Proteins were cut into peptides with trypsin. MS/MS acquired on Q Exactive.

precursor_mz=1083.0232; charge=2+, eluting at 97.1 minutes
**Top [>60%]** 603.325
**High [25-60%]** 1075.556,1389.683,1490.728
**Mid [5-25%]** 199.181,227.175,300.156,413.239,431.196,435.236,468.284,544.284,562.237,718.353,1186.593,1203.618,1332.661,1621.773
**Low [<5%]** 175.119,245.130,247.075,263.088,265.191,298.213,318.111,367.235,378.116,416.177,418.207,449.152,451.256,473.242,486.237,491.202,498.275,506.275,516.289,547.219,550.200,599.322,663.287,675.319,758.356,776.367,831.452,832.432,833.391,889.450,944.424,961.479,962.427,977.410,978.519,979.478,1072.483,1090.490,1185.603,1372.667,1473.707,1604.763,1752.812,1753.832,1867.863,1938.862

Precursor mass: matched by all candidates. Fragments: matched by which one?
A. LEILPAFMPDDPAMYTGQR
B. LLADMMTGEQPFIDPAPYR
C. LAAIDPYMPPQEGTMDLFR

B: LLADMMTGEQPFIDPAPYR. Totals of matched b and y ions: 1 for A, 24 for B and 1 for C.

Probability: 0.99
Ion assignments:
| m/z | ion |
|---|---|
| 603.325 | y5 |
| 1075.556 | y9 |
| 1389.683 | y12 |
| 1490.728 | y13 |
| 718.353 | y6 |
| 1203.618 | y10 |
| 1621.773 | y14 |
| 435.236 | y3 |
| 413.239 | b4 |
| 227.175 | b2 |
| 199.181 | a2 |
| 1332.661 | y11 |
| 544.284 | b5 |
| 431.196 | internal LADM |
| 1186.593 | y10-NH3 |
| 300.156 | internal LAD |
| 318.111 | internal ADM |
| 175.119 | y1 |
| 675.319 | b6 |
| 1090.490 | b10 |
| 962.427 | b9 |
| 473.242 | internal PFID |
| 776.367 | b7 |
| 978.519 | y8 |
| 1752.812 | y15 |
| 516.289 | a5 |
| 1867.863 | y16 |
| 298.213 | b3 |
| 416.177 | internal TGEQ |
| 1372.667 | y12-NH3 |
| 1072.483 | b10-H2O |
| 833.391 | b8 |
| 1185.603 | y10-H2O |
| 247.075 | internal DM |
| 449.152 | internal ADMM |
| 378.116 | internal DMM |
| 506.275 | y4 |
| 1473.707 | y13-NH3 |
| 1938.862 | y17 |
| 944.424 | b9-H2O |
| 961.479 | y8-NH3 |
| 758.356 | b7-H2O |
| 418.207 | y3-NH3 |
| 1604.763 | y14-NH3 |
| 245.130 | internal PF |
| 263.088 | internal MM |